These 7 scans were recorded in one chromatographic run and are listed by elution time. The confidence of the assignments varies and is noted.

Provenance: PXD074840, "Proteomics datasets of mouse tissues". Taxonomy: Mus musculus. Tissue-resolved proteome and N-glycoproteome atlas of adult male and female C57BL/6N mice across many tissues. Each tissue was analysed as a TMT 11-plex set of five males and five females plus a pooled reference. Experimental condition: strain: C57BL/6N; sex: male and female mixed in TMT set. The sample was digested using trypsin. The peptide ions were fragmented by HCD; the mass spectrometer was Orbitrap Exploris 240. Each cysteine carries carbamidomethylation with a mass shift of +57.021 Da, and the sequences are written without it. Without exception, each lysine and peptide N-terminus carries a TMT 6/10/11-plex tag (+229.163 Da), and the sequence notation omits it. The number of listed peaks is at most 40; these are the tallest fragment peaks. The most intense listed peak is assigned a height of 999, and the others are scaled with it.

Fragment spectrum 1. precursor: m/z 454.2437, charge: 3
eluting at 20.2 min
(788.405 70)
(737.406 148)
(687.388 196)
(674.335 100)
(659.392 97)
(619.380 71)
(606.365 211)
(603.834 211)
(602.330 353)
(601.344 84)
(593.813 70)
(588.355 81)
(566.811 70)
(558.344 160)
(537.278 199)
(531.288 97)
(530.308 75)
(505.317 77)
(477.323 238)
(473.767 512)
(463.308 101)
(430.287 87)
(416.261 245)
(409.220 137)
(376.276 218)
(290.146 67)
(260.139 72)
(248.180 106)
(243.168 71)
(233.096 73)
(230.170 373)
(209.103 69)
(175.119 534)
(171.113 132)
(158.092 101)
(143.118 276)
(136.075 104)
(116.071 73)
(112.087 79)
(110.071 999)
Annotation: 175.119 [y_1 +R]; 409.220 [y_3 +AY]; 537.278 [y_4 +Q]; 674.335 [y_5 +H]; 430.287 [b_2 +LS]; 558.344 [b_3 +Q]; 687.388 [b_4 +E]; 158.092 [y_1-NH3]; 659.392 [a_4]; 110.071 [H immonium]; 112.087 [R-NH3 immonium]; 136.075 [Y immonium]; 230.170 [cleaved tag]
Possible identities:
1. LSQEHQAYR (prob. 0.99)

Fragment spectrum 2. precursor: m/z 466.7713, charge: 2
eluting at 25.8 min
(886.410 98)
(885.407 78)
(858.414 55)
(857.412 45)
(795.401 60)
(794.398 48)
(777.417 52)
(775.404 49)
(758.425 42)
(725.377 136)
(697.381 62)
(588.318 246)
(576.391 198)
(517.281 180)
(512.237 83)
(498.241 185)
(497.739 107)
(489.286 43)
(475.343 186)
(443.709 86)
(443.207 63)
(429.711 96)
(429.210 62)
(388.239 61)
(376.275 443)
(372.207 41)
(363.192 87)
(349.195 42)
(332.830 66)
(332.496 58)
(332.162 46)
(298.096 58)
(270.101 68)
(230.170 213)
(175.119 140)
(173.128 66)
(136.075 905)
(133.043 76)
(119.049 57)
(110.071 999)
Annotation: 175.119 [y_1 +R]; 758.425 [b_6]; 230.170 [cleaved tag]
Possible identities:
1. VGGLSDR (prob. 0.50)
2. something else (prob. 0.50)
Probable co-eluting peptide: ASEAHCHYVTVK, charge 4, m/z 465.75; its peaks: 376.275 [y_1]; 388.239 [b_2]; 475.343 [y_2]; 517.281 [b_3]; 576.391 [y_3]; 588.318 [b_4]; 725.377 [b_5]; 885.407 [b_6]

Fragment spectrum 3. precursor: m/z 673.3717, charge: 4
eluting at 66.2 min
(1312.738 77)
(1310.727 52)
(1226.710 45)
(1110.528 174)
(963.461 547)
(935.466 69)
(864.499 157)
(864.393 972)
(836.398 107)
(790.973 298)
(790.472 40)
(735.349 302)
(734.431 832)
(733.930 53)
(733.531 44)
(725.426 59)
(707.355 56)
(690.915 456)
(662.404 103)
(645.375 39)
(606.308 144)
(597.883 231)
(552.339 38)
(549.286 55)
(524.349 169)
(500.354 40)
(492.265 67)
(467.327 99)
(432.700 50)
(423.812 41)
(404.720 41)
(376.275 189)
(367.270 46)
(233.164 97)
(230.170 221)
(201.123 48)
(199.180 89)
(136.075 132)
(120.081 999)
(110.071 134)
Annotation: 376.275 [y_1 +K]; 733.531 [y_2 +K]; 367.270 [y_2++]; 423.812 [y_3++ +L]; 467.327 [y_4++ +S]; 524.349 [y_5++ +N]; 597.883 [y_6++ +F]; 662.404 [y_7++ +E]; 690.915 [y_8++ +G]; 734.431 [y_9++ +S]; 790.973 [y_10++ +L]; 864.499 [y_11++ +F]; 492.265 [b_2 +FD]; 549.286 [b_3 +G]; 606.308 [b_4 +G]; 735.349 [b_5 +E]; 864.393 [b_6 +E]; 963.461 [b_7 +V]; 1110.528 [b_8 +F]; 725.426 [y_9-H2O++]; 707.355 [a_5]; 836.398 [a_6]; 935.466 [a_7]; 201.123 [internal LS]; 120.081 [F immonium]; 230.170 [cleaved tag]
Possible identities:
1. FDGGEEVFLSGEFNSLKK (prob. 0.99)

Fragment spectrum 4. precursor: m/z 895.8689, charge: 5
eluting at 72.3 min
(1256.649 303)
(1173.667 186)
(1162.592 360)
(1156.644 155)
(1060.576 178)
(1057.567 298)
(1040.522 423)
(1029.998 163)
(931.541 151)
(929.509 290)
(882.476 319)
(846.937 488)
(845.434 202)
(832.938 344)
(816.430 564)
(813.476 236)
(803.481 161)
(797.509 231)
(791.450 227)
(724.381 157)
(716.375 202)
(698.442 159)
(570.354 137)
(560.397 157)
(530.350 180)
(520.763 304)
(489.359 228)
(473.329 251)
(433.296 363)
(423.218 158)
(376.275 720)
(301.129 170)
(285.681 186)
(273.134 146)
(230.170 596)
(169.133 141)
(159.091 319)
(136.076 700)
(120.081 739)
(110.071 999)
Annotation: 376.275 [y_1 +K]; 433.296 [y_2 +G]; 570.354 [y_3 +H]; 285.681 [y_3++]; 1040.522 [y_7]; 520.763 [y_7++]; 698.442 [b_4]; 1162.592 [b_8]; 273.134 [internal HY-CO]; 301.129 [internal HY]; 110.071 [H immonium]; 120.081 [F immonium]; 136.076 [Y immonium]; 230.170 [cleaved tag]
Possible identities:
1. NLQLDYADLYLIHYPVQMKPGEDLFPEDEHGK (prob. 0.60)
2. something else (prob. 0.40)

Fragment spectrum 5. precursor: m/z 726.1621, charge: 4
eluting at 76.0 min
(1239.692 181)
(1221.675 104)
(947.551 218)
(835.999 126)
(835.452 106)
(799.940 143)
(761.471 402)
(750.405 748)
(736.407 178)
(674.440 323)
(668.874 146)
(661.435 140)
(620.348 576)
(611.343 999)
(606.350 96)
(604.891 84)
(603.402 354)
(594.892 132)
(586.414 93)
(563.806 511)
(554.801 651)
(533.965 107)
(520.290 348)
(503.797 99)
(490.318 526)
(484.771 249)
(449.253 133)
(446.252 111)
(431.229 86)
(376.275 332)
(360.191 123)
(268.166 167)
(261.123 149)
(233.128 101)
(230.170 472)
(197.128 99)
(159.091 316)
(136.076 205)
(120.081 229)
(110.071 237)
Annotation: 376.275 [y_1 +K]; 490.318 [y_2 +N]; 603.402 [y_3 +I]; 674.440 [y_4 +A]; 761.471 [y_5 +S]; 947.551 [y_6 +W]; 449.253 [b_6++]; 484.771 [b_7++ +A]; 520.290 [b_8++ +A]; 563.806 [b_9++ +S]; 1239.692 [b_10 +L]; 620.348 [b_10++]; 668.874 [b_11++ +P]; 750.405 [b_12++ +Y]; 799.940 [b_13++ +V]; 835.452 [b_14++ +A]; 554.801 [b_9-H2O++]; 1221.675 [b_10-H2O]; 611.343 [b_10-H2O++]; 233.128 [internal PY-CO]; 261.123 [internal PY]; 360.191 [internal PYV]; 431.229 [internal PYVA]; 110.071 [H immonium]; 136.076 [Y immonium]; 159.091 [W immonium]; 230.170 [cleaved tag]
Possible identities:
1. SLTHTQAASLPYVALTAWSAINK (prob. 0.99)

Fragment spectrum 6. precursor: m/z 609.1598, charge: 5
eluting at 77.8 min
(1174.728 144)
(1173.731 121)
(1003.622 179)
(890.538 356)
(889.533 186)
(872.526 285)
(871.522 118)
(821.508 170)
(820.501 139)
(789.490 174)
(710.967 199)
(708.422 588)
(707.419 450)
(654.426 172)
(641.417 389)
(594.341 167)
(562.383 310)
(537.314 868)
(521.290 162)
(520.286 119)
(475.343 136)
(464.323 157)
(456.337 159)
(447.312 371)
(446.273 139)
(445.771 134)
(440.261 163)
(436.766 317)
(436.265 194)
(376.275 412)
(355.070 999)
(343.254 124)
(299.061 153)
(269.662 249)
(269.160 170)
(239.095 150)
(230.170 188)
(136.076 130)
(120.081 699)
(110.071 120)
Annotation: 376.275 [y_1 +K]; 447.312 [y_2 +A]; 343.254 [b_1 +I]; 456.337 [b_2 +L]; 464.323 [b_4++ +NK]; 562.383 [b_6++ +PV]; 654.426 [b_8++ +PS]; 710.967 [b_9++ +L]; 120.081 [F immonium]; 230.170 [cleaved tag]
Possible identities:
1. ILNKPVPSLPNMDSVFAEAIAK (prob. 0.90)
Probable co-eluting peptide: LLGQFTLIGIPPAPR, charge 3, m/z 608.04; its peaks: 440.261 [y_4]; 537.314 [y_5]; 641.417 [b_4]; 707.419 [y_7]; 820.501 [y_8]; 889.533 [b_6]

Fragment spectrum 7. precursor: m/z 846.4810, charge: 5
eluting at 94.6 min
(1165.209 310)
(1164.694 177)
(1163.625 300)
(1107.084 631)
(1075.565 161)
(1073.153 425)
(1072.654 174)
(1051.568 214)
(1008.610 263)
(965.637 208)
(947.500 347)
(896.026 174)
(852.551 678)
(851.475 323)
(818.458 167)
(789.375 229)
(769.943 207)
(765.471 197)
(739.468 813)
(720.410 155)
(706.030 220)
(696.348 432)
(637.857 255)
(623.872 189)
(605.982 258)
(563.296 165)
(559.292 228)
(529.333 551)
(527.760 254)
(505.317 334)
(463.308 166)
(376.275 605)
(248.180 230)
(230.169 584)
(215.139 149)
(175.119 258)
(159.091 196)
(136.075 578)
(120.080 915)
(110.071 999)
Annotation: 376.275 [y_1 +K]; 505.317 [y_2 +E]; 765.471 [y_4 +FL]; 720.410 [y_8++]; 769.943 [y_9++ +V]; 851.475 [y_10++ +Y]; 1107.084 [y_15++]; 1163.625 [y_16++ +L]; 529.333 [b_2 +WL]; 739.468 [b_4 +PI]; 852.551 [b_5 +I]; 965.637 [b_6 +L]; 1008.610 [b_16++]; 215.139 [internal LT]; 110.071 [H immonium]; 120.080 [F immonium]; 136.075 [Y immonium]; 159.091 [W immonium]; 230.169 [cleaved tag]
Possible identities:
1. WLPIILLTSDGTIHLLPGDELYVKDSDFLEK (prob. 0.90)